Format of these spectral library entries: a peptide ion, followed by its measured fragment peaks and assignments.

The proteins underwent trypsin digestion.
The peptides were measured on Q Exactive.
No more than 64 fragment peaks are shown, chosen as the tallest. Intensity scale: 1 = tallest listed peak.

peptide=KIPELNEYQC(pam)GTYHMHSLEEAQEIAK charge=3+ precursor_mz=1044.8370
- 110.0718[0.11] "immonium H"
- 129.1025[1.00] "y1-H2O+"
- 130.0867[0.06] "y1-NH3+"
- 136.0758[0.07] "immonium Y"
- 147.1128[0.11] "y1+"
- 175.1193[0.06]
- 197.1647[0.09]
- 199.1080[0.14] "PE-CO internal"
- 218.1500[0.17] "y2+"
- 224.1753[0.05] "b2-H2O+"
- 227.1027[0.31] "PE internal"
- 242.1502[0.07]
- 242.1860[0.12] "b2+"
- 258.1084[0.06] "QE internal"
- 331.2347[0.08] "y3+"
- 340.1873[0.17] "IPE internal"
- 454.2286[0.11] "PELN internal"
- 460.2795[0.06] "y4+"
- 583.2740[0.10] "PELNE internal"
- 618.3297[0.05]
- 639.3424[0.05]
- 640.3112[0.06]
- 653.3470[0.05]
- 657.3541[0.05]
- 658.3212[0.05]
- 659.3718[0.05] "y6+"
- 731.3983[0.05]
- 753.3912[0.05]
- 753.8213[0.05]
- 761.8624[0.07] "y13++"
- 762.3752[0.05]
- 788.4164[0.06] "y7+"
- 874.3958[0.06] "b14++"
- 917.4597[0.06] "y8+"
- 922.4451[0.08] "y16++"
- 922.9241[0.06]
- 958.7629[0.11]
- 959.4164[0.07]
- 964.4347[0.44] "y24+++"
- 1009.4577[0.09] "y17++"
- 1026.5446[0.04]
- 1027.5513[0.06]
- 1030.5503[0.08] "y9+"
- 1064.9768[0.06] "y18-NH3++"
- 1073.4889[0.06] "y18++"
- 1117.5774[0.15] "y10+"
- 1155.0278[0.13] "y19++"
- 1168.5054[0.05]
- 1216.5225[0.05]
- 1217.5663[0.07]
- 1219.5490[0.06] "y20++"
- 1254.6390[0.15] "y11+"
- 1273.0704[0.07] "b21++"
- 1273.5564[0.05]
- 1276.5620[0.14] "y21++"
- 1281.0391[0.11]
- 1297.5453[0.12]
- 1333.1123[0.11] "y22++"
- 1337.5963[0.08]
- 1373.6183[0.05]
- 1385.6851[0.07] "y12+"
- 1397.6239[0.05] "y23++"
- 1438.1096[0.06]
- 1446.1461[0.31] "y24++"
P(correct): 99%

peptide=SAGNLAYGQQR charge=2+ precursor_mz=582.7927
- 101.0714[0.07] "immonium Q"
- 110.0716[0.12]
- 127.0503[0.03]
- 129.1022[0.16]
- 131.0818[0.40] "a2+"
- 133.0612[0.26]
- 136.0760[0.08] "immonium Y"
- 157.1338[0.57]
- 159.0767[0.35] "b2+"
- 172.0714[0.13] "GN internal"
- 175.1196[0.33] "y1+"
- 185.1292[0.16]
- 204.1349[0.08]
- 216.0973[0.13] "b3+"
- 218.5389[0.15]
- 227.1393[0.07]
- 228.1346[0.04] "NL internal"
- 229.0939[0.04]
- 229.1170[0.05]
- 240.1344[0.08]
- 242.1503[0.15]
- 243.1093[0.07] "AGN internal"
- 246.1442[0.10]
- 257.1245[0.03] "QQ internal"
- 285.1198[0.15]
- 285.1562[0.09] "GNL internal"
- 311.1712[0.04]
- 313.1169[0.12] "b4-NH3+"
- 330.1410[0.23] "b4+"
- 353.6491[0.20]
- 380.1904[0.07]
- 396.1927[0.23]
- 398.2029[0.13]
- 408.1865[0.04]
- 410.1938[0.21]
- 425.2134[0.07] "b5-H2O+"
- 426.2016[0.14] "b5-NH3+"
- 431.2361[0.04] "y3+"
- 443.2255[0.09] "b5+"
- 451.2323[0.04]
- 454.2062[0.04]
- 469.2407[0.07]
- 488.2586[0.50] "y4+"
- 489.2498[0.18]
- 497.2399[0.04] "b6-NH3+"
- 574.2780[0.10] "prec-NH3++"
- 651.3214[0.85] "y5+"
- 668.3063[0.04]
- 705.3316[0.04] "y6-NH3+"
- 706.2903[0.22]
- 722.3588[1.00] "y6+"
- 766.3457[0.10]
- 791.3788[0.07]
- 819.3765[0.17]
- 835.4453[0.30] "y7+"
- 853.3809[0.27]
- 918.4360[0.12]
- 924.4161[0.06]
- 949.4826[0.07] "y8+"
- 966.4588[0.08]
- 981.4390[0.70]
- 989.4836[0.04] "y9-NH3+"
- 1006.4968[0.18]
- 1007.5139[0.08]
P(correct): 99%

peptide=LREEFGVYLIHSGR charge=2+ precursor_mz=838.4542
- 110.0719[0.29] "immonium H"
- 120.0811[0.23] "immonium F"
- 129.1026[0.26]
- 130.0867[0.08]
- 132.0813[0.11]
- 136.0760[0.46] "immonium Y"
- 147.1131[0.13]
- 159.0919[0.46]
- 175.1190[0.24] "y1+"
- 185.1652[1.00]
- 187.0871[0.13]
- 187.1082[0.09]
- 200.1398[0.22]
- 213.1601[0.55]
- 228.1346[0.19]
- 242.1496[0.13]
- 246.1236[0.45]
- 253.1665[0.20] "b2-NH3+"
- 261.1581[0.24]
- 263.1391[0.13]
- 274.1193[0.46]
- 282.1816[0.11]
- 286.1403[0.11]
- 290.1182[0.08]
- 300.1926[0.16]
- 319.1732[0.09] "y3+"
- 348.1885[0.24]
- 357.1734[0.09]
- 373.1735[0.16]
- 456.2340[0.15] "y4+"
- 470.1868[0.09]
- 488.1976[0.21]
- 511.2519[0.14] "b4-NH3+"
- 528.2823[0.12] "b4+"
- 559.2469[0.08]
- 568.2744[0.27]
- 569.2584[0.11]
- 579.3278[0.22]
- 587.2675[0.15]
- 613.8398[0.09]
- 658.3068[0.09]
- 669.3214[0.29]
- 798.3654[0.12]
- 808.4345[0.09]
- 808.9341[0.11]
- 821.4359[0.13]
- 829.4470[0.14] "prec-H2O++"
- 829.9421[0.34] "prec-NH3++"
- 845.4652[0.11] "y7+"
- 912.4076[0.20]
- 1001.5654[0.11] "y9+"
- 1027.4347[0.36]
- 1107.5942[0.09] "b9+"
- 1128.6089[0.21]
- 1148.6217[0.15] "y10+"
- 1149.6392[0.08]
- 1190.4987[0.51]
- 1215.6376[0.12]
- 1220.6702[0.14] "b10+"
- 1286.6702[0.09]
- 1376.5774[0.09]
- 1406.7096[0.13] "y12+"
- 1463.6161[0.24]
- 1465.5903[0.11]
P(correct): 99%

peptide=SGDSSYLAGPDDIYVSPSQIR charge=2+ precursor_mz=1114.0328
- 110.0719[0.06]
- 136.0760[0.16] "immonium Y"
- 175.1191[0.13] "y1+"
- 183.1498[0.07]
- 201.1235[0.06]
- 211.1448[0.13]
- 249.1598[0.04] "YL-CO internal"
- 251.1026[0.07] "SY internal"
- 260.0884[0.11] "b3+"
- 277.1545[0.05] "YL internal"
- 288.2024[0.05] "y2+"
- 290.1354[0.05]
- 302.0958[0.05]
- 303.0976[0.05]
- 310.2135[0.10]
- 320.1251[0.13] "SSY-H2O internal"
- 329.1100[0.06] "b4-H2O+"
- 338.1353[0.08] "SSY internal"
- 346.1765[0.05]
- 347.1204[0.10] "b4+"
- 387.1893[0.04]
- 398.1291[0.09]
- 415.1847[0.05]
- 416.1383[0.09] "b5-H2O+"
- 423.1488[0.04]
- 434.1524[0.06] "b5+"
- 451.2194[0.05] "SSYL internal"
- 465.1615[0.05]
- 484.2046[0.12]
- 492.1733[0.05]
- 498.2188[0.07]
- 500.2728[0.43]
- 502.2156[0.15]
- 551.2622[0.07]
- 561.1935[0.15]
- 569.2337[0.04]
- 579.2042[0.20] "b6-H2O+"
- 597.1981[0.08]
- 597.2936[0.06]
- 600.3476[0.42] "y5+"
- 615.2993[0.07]
- 664.3445[0.05]
- 670.3564[0.06] "y6-NH3+"
- 682.3057[0.06] "a7+"
- 687.3797[0.70] "y6+"
- 692.2888[0.11] "b7-H2O+"
- 710.2977[0.09] "b7+"
- 745.3181[0.06]
- 763.3252[0.10] "b8-H2O+"
- 781.3364[0.07] "b8+"
- 786.4509[0.22] "y7+"
- 820.3419[0.05] "b9-H2O+"
- 878.4340[0.04]
- 949.5122[0.33] "y8+"
- 1062.5980[0.19] "y9+"
- 1106.5485[0.06]
- 1177.6233[0.15] "y10+"
- 1292.6492[0.04] "y11+"
- 1389.7061[0.44] "y12+"
- 1405.7498[0.07]
- 1446.7255[1.00] "y13+"
- 1517.7654[0.66] "y14+"
- 1563.7770[0.05]
- 1630.8466[0.21] "y15+"
P(correct): 99%

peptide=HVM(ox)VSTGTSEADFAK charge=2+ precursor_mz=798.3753
- 110.0718[0.76] "immonium H"
- 120.0811[0.39] "immonium F"
- 129.1027[0.36] "y1-H2O+"
- 130.0867[0.14] "y1-NH3+"
- 136.0764[0.09]
- 147.0766[0.13]
- 147.1129[0.41] "y1+"
- 164.1189[0.08]
- 166.0868[0.05]
- 175.1192[0.25]
- 209.1401[1.00] "a2+"
- 218.1501[0.19] "y2+"
- 219.6882[0.13]
- 237.1348[0.87] "b2+"
- 247.1116[0.12] "VM(ox) internal"
- 258.1090[0.09]
- 260.1968[0.13]
- 302.1615[0.20]
- 340.1875[0.27]
- 365.2191[0.35] "y3+"
- 366.1573[0.11] "b3-H2O+"
- 384.1702[0.11] "b3+"
- 391.1597[0.17]
- 393.2136[0.09]
- 453.2699[0.11]
- 480.2448[0.13] "y4+"
- 483.2404[0.15] "b4+"
- 521.2762[0.08]
- 522.2554[0.15]
- 539.2860[0.14]
- 551.2832[0.13] "y5+"
- 584.2888[0.05]
- 599.3760[0.44]
- 634.6396[0.05]
- 641.4032[0.09]
- 652.3692[0.13]
- 684.1802[0.11]
- 696.5438[0.05]
- 703.5267[0.09]
- 707.0617[0.09]
- 712.3800[0.08]
- 712.5189[0.17]
- 713.5043[0.10]
- 714.3819[0.09]
- 719.3775[0.26]
- 732.0475[0.10]
- 734.8672[0.05]
- 736.0673[0.11]
- 766.3728[0.22] "prec-CH4SO++"
- 780.4794[0.39]
- 781.4532[0.85]
- 789.3663[0.05] "prec-H2O++"
- 829.3898[0.10] "b8+"
- 925.4268[0.14] "y9+"
- 1026.4751[0.12] "y10+"
- 1033.5061[0.09]
- 1113.5059[0.30] "y11+"
- 1167.5245[0.12] "b12-CH4SO+"
- 1212.5803[0.15] "y12+"
- 1213.5677[0.11]
- 1231.5287[0.18] "b12+"
- 1295.6210[0.45] "y13-CH4SO+"
- 1296.5996[0.22]
- 1359.6086[0.22] "y13+"
P(correct): 99%